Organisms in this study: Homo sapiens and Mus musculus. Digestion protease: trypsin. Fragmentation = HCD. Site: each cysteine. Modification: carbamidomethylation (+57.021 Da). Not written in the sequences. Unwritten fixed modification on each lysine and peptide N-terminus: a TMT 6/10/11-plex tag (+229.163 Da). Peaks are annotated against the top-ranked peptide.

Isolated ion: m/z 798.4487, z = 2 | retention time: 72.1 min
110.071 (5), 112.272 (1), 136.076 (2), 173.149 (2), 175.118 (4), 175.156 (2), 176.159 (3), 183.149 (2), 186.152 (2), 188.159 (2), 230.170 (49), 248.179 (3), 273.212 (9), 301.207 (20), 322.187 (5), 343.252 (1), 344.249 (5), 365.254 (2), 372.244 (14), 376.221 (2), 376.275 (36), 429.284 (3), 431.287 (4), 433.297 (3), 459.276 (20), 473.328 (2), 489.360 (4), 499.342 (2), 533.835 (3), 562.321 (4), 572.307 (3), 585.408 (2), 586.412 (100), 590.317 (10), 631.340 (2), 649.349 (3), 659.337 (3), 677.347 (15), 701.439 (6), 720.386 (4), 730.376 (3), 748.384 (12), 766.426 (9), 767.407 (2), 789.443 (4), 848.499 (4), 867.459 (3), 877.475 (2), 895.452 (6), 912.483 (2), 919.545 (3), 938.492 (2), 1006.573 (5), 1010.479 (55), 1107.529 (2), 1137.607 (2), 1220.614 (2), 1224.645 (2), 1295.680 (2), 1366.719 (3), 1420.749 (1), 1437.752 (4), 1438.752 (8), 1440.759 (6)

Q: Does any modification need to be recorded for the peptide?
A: No modifications to list.

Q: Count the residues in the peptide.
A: The peptide has 11 residues.

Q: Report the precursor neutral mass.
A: (m/z − 1.00728) × 2 = 1594.883 Da.

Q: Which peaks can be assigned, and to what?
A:
y1 +K: 376.28
y2 +L: 489.36
y3 +P: 586.41
y4 +D: 701.44
y5 +F: 848.50
y6 +A: 919.55
y7 +S: 1006.57
y8 +M: 1137.61
y9 +S: 1224.65
y10 +A: 1295.68
b1 +A: 301.21
b2 +A: 372.24
b3 +S: 459.28
b4 +M: 590.32
b5 +S: 677.35
b6 +A: 748.38
b7 +F: 895.45
b8 +D: 1010.48
b9 +P: 1107.53
b10 +L: 1220.61
b4-H2O: 572.31
b5-H2O: 659.34
b6-H2O: 730.38
a1: 273.21
a2: 344.25
a4: 562.32
a5: 649.35
a6: 720.39
a7: 867.46
precursor-H2O^2: 789.44
tag ion: 230.17

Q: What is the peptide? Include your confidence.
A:
* AASMSAFDPLK: near certain, 99%